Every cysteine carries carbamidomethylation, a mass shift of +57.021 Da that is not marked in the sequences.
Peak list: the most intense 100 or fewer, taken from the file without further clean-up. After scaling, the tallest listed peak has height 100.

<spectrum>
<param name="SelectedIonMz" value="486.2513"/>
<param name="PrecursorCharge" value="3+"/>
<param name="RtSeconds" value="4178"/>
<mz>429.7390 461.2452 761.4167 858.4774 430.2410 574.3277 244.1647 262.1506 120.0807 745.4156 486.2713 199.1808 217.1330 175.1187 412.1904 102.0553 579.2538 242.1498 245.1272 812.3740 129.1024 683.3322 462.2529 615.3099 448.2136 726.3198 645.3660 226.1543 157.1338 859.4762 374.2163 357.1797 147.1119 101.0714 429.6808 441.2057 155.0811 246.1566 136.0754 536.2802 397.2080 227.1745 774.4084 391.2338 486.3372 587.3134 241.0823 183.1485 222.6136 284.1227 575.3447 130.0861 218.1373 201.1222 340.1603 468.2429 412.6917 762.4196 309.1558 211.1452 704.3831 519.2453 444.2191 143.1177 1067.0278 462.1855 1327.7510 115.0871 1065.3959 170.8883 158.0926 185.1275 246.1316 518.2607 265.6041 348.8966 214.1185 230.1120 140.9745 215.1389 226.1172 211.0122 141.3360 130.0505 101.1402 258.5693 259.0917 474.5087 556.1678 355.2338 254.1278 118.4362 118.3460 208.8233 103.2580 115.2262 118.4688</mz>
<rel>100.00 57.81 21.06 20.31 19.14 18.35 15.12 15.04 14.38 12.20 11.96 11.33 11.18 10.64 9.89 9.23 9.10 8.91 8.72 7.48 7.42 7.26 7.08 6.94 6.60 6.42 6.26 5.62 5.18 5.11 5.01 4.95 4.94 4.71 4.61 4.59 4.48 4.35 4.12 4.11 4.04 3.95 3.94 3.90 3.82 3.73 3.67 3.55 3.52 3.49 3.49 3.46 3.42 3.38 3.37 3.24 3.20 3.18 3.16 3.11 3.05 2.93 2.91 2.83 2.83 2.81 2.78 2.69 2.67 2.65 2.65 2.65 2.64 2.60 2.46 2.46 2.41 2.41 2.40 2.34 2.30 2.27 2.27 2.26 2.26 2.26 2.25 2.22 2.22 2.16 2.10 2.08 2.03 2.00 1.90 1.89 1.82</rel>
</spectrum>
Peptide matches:
1. NPQTIEEAISQAR: almost certain, 99%
Modifications: none
Calculated monoisotopic mass: 1455.7318 Da
Bond coverage: 9 of 12
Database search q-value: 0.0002
Protein match: SAP domain-containing protein (Mp_7g12330, A0AAF6BYR2)
Residues: 89-101
Species: Marchantia polymorpha
Neutral mass: 1455.732 Da
Stretches of unproven order: N1-Q3, I5-E6
Assignments:
175.1187 y1
246.1566 y2
374.2163 y3
461.2452 y4
574.3277 y5
645.3660 y6
774.4084 y7
340.1603 b3
441.2057 b4
683.3322 b6
812.3740 b7
158.0926 y1-NH3
444.2191 y4-NH3
222.6136 y4-NH3++
536.2802 b5-H2O
101.0714 immonium Q
102.0553 immonium E
462.2529 y4 iso1

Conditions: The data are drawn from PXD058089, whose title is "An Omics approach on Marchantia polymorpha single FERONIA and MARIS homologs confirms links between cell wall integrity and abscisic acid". The origin of the sample is Marchantia polymorpha. Experimental condition: run type: fraction series; material: thallus with rhizoids; pooled conditions: Tak-1, Tak-2, Mpfer-1, Mpmri-1; extract: strong cation exchange fractionation; fraction: SCX fraction 7. Protein cleavage by trypsin. Instrument used: Q Exactive Plus. Fragmentation used: HCD.